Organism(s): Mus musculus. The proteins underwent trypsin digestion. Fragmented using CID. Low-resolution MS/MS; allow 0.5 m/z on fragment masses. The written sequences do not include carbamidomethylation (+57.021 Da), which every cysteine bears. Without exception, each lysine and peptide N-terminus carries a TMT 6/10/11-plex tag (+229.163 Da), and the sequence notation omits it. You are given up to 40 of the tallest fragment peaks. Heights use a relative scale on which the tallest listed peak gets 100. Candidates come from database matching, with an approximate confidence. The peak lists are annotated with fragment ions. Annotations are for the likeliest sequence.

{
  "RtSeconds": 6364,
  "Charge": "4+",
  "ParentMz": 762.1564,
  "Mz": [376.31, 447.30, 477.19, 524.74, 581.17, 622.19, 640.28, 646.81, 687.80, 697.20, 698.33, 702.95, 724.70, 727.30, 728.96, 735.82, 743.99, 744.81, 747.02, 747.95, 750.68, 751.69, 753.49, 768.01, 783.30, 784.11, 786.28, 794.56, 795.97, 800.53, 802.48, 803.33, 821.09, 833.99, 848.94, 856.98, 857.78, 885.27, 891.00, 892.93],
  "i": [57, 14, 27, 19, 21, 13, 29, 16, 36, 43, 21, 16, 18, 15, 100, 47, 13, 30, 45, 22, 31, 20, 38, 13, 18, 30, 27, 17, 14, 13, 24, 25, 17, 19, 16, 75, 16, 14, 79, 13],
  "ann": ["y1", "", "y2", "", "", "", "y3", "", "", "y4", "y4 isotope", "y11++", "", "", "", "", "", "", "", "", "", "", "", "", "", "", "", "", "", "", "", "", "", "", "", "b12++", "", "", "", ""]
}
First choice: FM[Oxidation]YEYSINYGQAPLTLLVGYTK
ID confidence: 0.90
Modified residues: oxidation on M2; Chemical formula: C138[13C]8H219N27[15N]2O39S; Calculated monoisotopic mass: 3044.5975 Da; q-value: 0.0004; Species: Bos taurus; Neutral mass: 3044.596 Da; Order not shown by the fragments: F1-Q11, P13-V18